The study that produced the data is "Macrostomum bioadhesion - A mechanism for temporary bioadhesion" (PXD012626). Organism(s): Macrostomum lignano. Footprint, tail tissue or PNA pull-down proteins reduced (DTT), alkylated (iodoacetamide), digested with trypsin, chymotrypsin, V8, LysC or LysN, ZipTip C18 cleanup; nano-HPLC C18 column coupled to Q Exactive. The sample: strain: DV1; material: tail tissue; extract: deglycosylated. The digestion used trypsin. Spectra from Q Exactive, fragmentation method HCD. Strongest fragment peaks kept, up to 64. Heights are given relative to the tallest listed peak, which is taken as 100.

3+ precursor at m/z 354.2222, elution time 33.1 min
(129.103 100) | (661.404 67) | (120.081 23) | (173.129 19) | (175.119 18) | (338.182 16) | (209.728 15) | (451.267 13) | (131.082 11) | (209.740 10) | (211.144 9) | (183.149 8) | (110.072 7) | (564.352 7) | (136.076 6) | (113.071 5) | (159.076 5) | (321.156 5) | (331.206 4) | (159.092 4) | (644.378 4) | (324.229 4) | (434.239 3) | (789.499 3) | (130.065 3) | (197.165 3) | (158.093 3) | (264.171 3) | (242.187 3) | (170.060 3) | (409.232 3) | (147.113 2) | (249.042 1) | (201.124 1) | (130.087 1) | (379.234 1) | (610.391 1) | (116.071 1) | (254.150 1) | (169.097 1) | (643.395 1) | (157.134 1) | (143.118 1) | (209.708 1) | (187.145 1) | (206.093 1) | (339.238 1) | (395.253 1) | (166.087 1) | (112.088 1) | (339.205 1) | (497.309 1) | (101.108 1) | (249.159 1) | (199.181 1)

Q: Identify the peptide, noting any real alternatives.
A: ASLKPLLYR (99%)

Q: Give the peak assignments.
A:
ion	m/z
Imm-K	101.108
Imm-R-NH3	112.088
a2	131.082
Imm-Y	136.076
y1-NH3	158.093
b2	159.076
internal-SL-CO	173.129
y1	175.119
internal-PL-CO	183.149
internal-SL	201.124
internal-PL	211.144
internal-LK	242.187
b5++	249.159
b3-H2O	254.150
y2-NH3	321.156
internal-PLL	324.229
y5++	331.206
y2	338.182
internal-LKP	339.238
y6++	395.253
y3-NH3	434.239
y3	451.267
b5	497.309
y4	564.352
b6	610.391
y5-NH3	644.378
y5	661.404
y6	789.499

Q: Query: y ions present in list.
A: y1, y2, y3, y4, y5 and y6.

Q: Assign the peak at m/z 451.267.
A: m/z 451.267 is assigned as y3, that is, the last 3 residues (LYR), charge 1+.

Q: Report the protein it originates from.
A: Dolichyl-diphosphooligosaccharide--protein glycosyltransferase 48 kDa subunit (BOX15_Mlig024858g2, A0A267FM10), residues 197 to 205 (not unique: other genes encoding it, 5).

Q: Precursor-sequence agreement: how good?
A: Taking 354.2220 as the calculated m/z, the error equals +0.7 ppm.